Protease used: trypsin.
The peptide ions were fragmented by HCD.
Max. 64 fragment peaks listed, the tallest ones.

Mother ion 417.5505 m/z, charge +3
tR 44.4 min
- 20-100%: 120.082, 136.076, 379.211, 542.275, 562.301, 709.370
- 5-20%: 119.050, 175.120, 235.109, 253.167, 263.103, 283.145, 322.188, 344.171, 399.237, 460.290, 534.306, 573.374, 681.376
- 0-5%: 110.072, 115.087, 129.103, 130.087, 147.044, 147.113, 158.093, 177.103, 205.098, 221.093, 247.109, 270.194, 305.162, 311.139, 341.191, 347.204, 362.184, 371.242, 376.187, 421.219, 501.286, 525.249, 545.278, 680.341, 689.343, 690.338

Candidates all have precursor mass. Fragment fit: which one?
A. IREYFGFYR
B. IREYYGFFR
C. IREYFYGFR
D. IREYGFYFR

Option: C; peptide: IREYFYGFR. b and y ions that find a matching peak: 7 for A, 6 for B, 9 for C and 6 for D.

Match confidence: almost certain, 99%
Annotation: {"120.082": "imm(F)", "136.076": "imm(Y)", "158.093": "y1-NH3", "175.120": "y1", "177.103": "GF-CO internal", "205.098": "GF internal", "221.093": "YG internal", "253.167": "b2-NH3", "270.194": "b2", "283.145": "YF-CO internal", "305.162": "y2-NH3", "311.139": "YF internal", "322.188": "y2", "362.184": "y3-NH3", "371.242": "a3", "379.211": "y3", "399.237": "b3", "525.249": "y4-NH3", "534.306": "a4", "542.275": "y4", "545.278": "b4-NH3", "562.301": "b4", "681.376": "a5", "689.343": "y5", "709.370": "b5"}